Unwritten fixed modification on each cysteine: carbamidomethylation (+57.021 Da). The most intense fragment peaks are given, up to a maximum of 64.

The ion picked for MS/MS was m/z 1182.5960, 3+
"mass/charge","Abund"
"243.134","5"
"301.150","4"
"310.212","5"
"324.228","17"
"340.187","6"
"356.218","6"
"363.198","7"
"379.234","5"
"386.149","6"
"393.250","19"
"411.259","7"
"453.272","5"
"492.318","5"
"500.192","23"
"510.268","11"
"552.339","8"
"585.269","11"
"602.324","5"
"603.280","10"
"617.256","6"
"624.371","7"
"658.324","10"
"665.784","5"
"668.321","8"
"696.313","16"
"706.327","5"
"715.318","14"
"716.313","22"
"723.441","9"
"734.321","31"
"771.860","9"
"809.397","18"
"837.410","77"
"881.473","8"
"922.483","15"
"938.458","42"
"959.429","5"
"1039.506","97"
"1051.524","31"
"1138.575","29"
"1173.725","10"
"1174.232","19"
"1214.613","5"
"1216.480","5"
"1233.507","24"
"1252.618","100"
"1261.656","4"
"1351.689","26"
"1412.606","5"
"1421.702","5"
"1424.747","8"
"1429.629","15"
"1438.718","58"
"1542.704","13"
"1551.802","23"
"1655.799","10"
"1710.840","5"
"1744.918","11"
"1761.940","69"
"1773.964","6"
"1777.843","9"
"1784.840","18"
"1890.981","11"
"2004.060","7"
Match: LAMTEGMPQCNPVLLEPILSVNVTTPTEFTSR
Probability correct: 0.99
Close rivals: none
Chemical formula: C154H253N39O50S3 | Theoretical neutral mass: 3544.7616 Da | Precursor mass error: +1.3 ppm | Matched intensity: 80% | Bond coverage: 18 of 31
Peak annotations: y11 at 1252.618, y9 at 1039.506, y7 at 837.410, y16 at 1761.940, y13 at 1438.718, y8 at 938.458, b7 at 734.321, y10 at 1138.575, y12 at 1351.689, b11 at 1233.507, y14 at 1551.802, PQCN internal at 500.192, b7-H2O at 716.313, b16 at 1784.840, PIL internal at 324.228, PQCNPV internal at 696.313, b13 at 1429.629, b14 at 1542.704, b6-H2O at 585.269, y17 at 1890.981, y4 at 510.268, y16-NH3 at 1744.918, b6 at 603.280, b15 at 1655.799, y16²⁺ at 881.473, PVLLE internal at 552.339, PILS internal at 411.259, y18 at 2004.060, PILSVN internal at 624.371, y3 at 363.198, LEP internal at 340.187, PQC internal at 386.149, LLE internal at 356.218, y13-NH3 at 1421.702, LE internal at 243.134, PVL internal at 310.212, b9 at 959.429, b11-NH3 at 1216.480, LLEP internal at 453.272, a7 at 706.327, b13-NH3 at 1412.606, SVN internal at 301.150

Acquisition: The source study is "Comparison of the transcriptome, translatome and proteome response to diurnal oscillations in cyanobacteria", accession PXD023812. Sample species: Synechocystis sp. PCC 6803 substr. GT-I. Experimental condition: strain: PCC 6803 substrain GT-I; material: cells; medium: BG-11; setting: turbidostat photobioreactor, artificial day-night light regime, 7% CO2. The digestion used trypsin. Fragmentation by HCD; spectra measured on Q Exactive HF.